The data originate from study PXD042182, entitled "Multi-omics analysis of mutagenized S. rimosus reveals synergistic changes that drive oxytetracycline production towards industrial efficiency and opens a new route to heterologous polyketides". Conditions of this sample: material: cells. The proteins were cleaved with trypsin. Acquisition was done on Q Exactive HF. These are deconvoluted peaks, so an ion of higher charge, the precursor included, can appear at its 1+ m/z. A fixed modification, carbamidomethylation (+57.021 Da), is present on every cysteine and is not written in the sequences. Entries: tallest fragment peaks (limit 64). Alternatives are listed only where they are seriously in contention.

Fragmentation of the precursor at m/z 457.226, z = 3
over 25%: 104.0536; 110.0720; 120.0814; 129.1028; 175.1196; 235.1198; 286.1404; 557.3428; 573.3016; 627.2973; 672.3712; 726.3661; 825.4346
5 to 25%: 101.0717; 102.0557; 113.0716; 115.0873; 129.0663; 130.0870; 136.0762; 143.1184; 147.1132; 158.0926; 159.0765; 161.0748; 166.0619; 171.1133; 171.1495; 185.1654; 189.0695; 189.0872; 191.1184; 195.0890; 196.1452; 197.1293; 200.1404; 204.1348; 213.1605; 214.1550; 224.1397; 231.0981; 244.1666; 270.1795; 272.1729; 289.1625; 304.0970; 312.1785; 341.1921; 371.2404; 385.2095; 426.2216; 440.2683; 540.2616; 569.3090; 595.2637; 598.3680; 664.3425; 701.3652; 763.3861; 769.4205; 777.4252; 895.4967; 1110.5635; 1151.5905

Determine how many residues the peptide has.
A total of 14 residues.

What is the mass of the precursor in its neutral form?
(m/z − 1.00728) × 3 = 1368.656 Da.

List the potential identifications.
AGMDGIVVSNHGGR (confidence 99%)

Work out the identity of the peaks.
mz,ion
101.0717,a2
104.0536,imm(M)
110.0720,imm(H)
129.0663,b2
143.1184,int(GI-CO)
158.0926,y1-NH3
161.0748,int(GM-CO)
171.1133,int(GI)
175.1196,y1
185.1654,int(IV-CO)
189.0695,int(GM)
195.0890,int(HG)
213.1605,int(IV)
270.1795,int(GIV)
286.1404,int(DGI)
289.1625,y3
304.0970,int(GMD)
385.2095,int(DGIV)
426.2216,y4
540.2616,y5
627.2973,y6
726.3661,y7
825.4346,y8
1110.5635,y11